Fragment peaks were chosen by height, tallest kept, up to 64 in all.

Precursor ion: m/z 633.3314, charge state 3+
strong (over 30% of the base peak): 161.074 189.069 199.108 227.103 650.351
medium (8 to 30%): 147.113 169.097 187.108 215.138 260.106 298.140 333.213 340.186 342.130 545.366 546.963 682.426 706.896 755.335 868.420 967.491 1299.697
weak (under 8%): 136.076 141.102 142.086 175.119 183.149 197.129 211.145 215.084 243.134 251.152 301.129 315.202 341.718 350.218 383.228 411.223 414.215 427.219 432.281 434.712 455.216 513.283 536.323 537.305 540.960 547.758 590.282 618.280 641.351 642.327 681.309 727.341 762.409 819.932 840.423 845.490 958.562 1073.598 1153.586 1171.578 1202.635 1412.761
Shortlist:
* GMAPELPEDLYHLVK(cm)K | 70%
* other | 30%
Observed mass: 1896.972 Da
Ions assigned:
Imm-Y 136.076
int(AP-28) 141.102
y_1 147.113
a_2 161.074
int(AP) 169.097
int(LP-28) 183.149
b_2 189.069
int(PE-28) 199.108
int(LP) 211.145
int(EL-28) 215.138
int(PE) 227.103
int(EL) 243.134
int(HL) 251.152
b_3 260.106
int(APE) 298.140
int(YH) 301.129
y_2-18 315.202
y_2 333.213
int(PEL) 340.186
y_5^2+ 341.718
int(PED) 342.130
int(HLV) 350.218
int(APEL) 411.223
int(LYH) 414.215
y_3 432.281
int(LPED) 455.216
int(YHLV) 513.283
int(HLVK(cm)) 536.323
y_8^2+ 537.305
y_4 545.366
y_13^3+ 546.963
int(PEDLY) 618.280
y_10-18^2+ 641.351
y_10^2+ 650.351
int(PELPED) 681.309
y_5 682.426
y_11^2+ 706.896
int(PEDLYH) 755.335
y_12-18^2+ 762.409
y_6 845.490
y_8 1073.598
y_9 1202.635
y_10 1299.697

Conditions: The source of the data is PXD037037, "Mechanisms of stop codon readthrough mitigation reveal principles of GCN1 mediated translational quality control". Species in the dataset: Caenorhabditis elegans and Homo sapiens. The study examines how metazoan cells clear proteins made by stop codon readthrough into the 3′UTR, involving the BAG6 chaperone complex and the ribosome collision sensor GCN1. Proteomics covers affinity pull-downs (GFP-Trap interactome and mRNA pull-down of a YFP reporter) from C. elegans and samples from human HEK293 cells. The peptides result from digestion with trypsin. Tandem mass spectra were obtained on Q Exactive HF by means of HCD fragmentation.